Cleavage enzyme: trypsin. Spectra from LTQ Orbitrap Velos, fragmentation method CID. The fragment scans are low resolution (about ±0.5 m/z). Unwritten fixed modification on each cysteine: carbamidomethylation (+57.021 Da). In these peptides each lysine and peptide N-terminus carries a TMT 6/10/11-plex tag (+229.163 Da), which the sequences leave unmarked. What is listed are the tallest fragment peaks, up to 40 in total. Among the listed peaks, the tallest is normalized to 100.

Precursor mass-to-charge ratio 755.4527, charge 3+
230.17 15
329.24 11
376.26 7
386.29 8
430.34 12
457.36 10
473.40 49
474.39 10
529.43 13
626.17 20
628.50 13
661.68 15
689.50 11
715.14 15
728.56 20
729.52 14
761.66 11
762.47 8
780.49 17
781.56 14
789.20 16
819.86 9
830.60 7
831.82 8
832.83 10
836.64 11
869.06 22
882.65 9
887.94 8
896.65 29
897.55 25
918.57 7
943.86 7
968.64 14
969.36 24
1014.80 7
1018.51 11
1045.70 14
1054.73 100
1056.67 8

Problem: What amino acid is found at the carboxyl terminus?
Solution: K (lysine).

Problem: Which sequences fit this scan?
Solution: VTVVDSIAGKFSEPK, 0.99

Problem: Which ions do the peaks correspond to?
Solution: {"b1": 329.24, "y1": 376.26, "b2": 430.34, "y2": 473.40, "y2 isotope": 474.39, "b3": 529.43, "y7^2": 626.17, "b4": 628.50, "y8^2": 661.68, "y4": 689.50, "b10^2": 715.14, "y10^2": 761.66, "b6": 830.60, "y5": 836.64, "b13^2": 896.65, "y14^2": 968.64, "b8": 1014.80}